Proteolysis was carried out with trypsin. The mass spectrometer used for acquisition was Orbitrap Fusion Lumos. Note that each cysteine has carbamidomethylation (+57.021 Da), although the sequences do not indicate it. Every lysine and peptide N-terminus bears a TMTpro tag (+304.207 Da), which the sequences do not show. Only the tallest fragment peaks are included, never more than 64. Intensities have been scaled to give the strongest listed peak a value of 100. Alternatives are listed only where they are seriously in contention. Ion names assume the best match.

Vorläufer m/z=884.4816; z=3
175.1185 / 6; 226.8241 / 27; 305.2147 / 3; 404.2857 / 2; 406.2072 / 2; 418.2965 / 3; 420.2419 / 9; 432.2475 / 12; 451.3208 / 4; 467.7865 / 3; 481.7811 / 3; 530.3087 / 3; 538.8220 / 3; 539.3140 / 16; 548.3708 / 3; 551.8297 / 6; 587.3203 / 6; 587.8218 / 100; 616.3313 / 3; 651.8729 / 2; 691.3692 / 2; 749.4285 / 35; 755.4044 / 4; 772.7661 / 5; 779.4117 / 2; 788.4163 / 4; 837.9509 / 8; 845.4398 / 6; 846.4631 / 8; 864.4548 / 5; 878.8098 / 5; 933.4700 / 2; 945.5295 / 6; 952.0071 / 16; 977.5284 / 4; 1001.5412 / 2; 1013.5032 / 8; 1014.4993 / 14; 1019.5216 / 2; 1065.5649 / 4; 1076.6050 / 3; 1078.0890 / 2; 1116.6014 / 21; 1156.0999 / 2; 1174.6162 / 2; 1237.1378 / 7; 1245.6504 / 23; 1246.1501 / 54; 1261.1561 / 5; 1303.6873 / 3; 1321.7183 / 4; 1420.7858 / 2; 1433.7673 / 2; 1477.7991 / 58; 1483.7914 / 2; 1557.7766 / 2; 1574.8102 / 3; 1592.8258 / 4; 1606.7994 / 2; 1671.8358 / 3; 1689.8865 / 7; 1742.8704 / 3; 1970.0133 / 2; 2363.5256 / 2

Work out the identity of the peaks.
- 175.1185: y(1)
- 749.4285: y(6)
- 864.4548: y(7)
- 1076.6050: y(9)
- 1321.7183: y(12)
- 1420.7858: y(13)
- 1477.7991: y(14)
- 1592.8258: y(15)
- 1689.8865: y(16)
- 845.4398: y(16)^2
- 1116.6014: y(21)^2
- 420.2419: b(1)
- 432.2475: b(5)^2
- 481.7811: b(6)^2
- 530.3087: b(7)^2
- 587.8218: b(8)^2
- 616.3313: b(9)^2
- 788.4163: b(13)^2
- 837.9509: b(14)^2
- 952.0071: b(16)^2
- 1001.5412: b(17)^2
- 1065.5649: b(18)^2
- 406.2072: y(3)-17
- 1303.6873: y(12)-18
- 1574.8102: y(15)-18
- 846.4631: b(5)-17
- 945.5295: b(6)-17
- 779.4117: b(13)-18^2
- 878.8098: parent-17^3
- 305.2147: cleaved tag

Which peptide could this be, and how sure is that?
- DSSLRVPN[Deamidated]GVSGTVIDVQVFTR (confidence 99%)

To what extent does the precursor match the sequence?
theoretical_mz=884.4823; error=-0.8 ppm.